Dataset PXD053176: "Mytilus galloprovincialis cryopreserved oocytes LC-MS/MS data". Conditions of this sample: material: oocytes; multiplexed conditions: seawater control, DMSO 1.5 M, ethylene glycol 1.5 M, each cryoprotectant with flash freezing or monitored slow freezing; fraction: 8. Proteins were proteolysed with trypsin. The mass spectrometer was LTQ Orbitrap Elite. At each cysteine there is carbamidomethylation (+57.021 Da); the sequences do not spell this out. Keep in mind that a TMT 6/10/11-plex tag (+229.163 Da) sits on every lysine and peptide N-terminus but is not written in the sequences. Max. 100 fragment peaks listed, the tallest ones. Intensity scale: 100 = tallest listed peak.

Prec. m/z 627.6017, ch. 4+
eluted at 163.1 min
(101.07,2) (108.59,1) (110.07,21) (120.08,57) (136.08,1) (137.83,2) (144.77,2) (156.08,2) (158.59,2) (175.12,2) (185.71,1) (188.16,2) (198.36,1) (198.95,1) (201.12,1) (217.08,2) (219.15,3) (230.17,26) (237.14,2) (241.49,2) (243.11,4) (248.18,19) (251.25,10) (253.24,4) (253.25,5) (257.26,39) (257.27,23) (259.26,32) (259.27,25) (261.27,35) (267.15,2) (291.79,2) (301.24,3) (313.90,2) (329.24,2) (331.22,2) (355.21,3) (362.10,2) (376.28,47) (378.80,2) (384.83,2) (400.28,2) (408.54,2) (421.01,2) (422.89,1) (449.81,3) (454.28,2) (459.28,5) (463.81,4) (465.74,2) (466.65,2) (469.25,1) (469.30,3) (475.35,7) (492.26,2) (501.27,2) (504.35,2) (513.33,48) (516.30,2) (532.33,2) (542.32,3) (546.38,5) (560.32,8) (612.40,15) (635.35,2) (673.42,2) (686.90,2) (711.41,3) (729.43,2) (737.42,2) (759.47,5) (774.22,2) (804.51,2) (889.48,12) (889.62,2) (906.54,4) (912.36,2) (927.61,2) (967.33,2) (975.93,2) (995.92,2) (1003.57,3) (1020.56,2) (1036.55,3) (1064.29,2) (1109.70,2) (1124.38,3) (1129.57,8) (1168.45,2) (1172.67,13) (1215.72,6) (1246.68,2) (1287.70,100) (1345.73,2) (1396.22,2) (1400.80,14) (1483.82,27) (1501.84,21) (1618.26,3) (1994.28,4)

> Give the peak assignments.
120.08,immonium F
376.28,y1
230.17,intact tag
889.48,b6
560.32,b3
475.35,y2
546.38,y3
459.28,b2
1036.55,b7
542.32,b3-H2O
1003.57,y7
331.22,b1
532.33,a3
101.07,immonium Q
673.42,b4

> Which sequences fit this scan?
1) TQTLTDFINQINTNQAVK (prob. 99%)

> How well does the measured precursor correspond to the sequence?
Calculation gives m/z 627.6022, hence an error of -0.8 ppm.

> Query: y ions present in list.
y1, y2, y3 and y7.

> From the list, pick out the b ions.
b1, b2, b3, b4, b6 and b7.